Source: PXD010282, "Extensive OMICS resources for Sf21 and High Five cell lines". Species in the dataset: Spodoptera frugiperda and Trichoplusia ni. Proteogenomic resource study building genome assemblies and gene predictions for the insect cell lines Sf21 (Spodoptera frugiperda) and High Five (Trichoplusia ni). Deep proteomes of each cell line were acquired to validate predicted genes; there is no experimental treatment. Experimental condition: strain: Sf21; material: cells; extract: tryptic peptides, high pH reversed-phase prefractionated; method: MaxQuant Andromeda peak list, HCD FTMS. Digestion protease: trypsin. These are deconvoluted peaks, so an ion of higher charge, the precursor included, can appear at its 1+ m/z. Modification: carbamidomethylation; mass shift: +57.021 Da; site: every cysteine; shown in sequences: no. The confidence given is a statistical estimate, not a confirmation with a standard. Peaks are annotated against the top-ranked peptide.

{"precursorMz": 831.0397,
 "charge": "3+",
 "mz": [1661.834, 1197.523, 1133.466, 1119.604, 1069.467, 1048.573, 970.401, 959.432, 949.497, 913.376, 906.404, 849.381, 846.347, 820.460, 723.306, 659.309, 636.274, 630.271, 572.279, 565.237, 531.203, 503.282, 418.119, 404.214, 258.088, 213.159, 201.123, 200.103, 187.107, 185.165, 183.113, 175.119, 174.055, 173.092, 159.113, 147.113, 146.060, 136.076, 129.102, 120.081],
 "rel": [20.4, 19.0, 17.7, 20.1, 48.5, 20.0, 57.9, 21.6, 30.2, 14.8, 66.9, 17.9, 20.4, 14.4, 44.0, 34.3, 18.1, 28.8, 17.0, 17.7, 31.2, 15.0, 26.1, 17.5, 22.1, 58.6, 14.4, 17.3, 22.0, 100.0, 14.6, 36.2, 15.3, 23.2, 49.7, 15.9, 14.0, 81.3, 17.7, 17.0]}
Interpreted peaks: y1 at 175.119, y4 at 565.237, y5 at 636.274, y6 at 723.306, y7 at 913.376, y8 at 970.401, y9 at 1133.466, b2 at 213.159, b7 at 846.347, b8 at 959.432, y5-CH4SO at 572.279, y6-CH4SO at 659.309, y7-CH4SO at 849.381, y8-CH4SO at 906.404, y9-CH4SO at 1069.467, y10-CH4SO at 1197.523, a2 at 185.165, TA internal at 173.092, VT-H2O internal at 183.113, AQ internal at 200.103, VT internal at 201.123, PC internal at 258.088, PCC internal at 418.119, PCCI internal at 531.203, PCCIV internal at 630.271, imm(Y) at 136.076
Peptide: LVESPCCIVTAQYGW(kyn)SANM(ox)ER, 90%
Modifications: oxidation to kynurenine on W15 and oxidation on M19
Calculated mass: 2490.0978 Da
Matched intensity: 75%
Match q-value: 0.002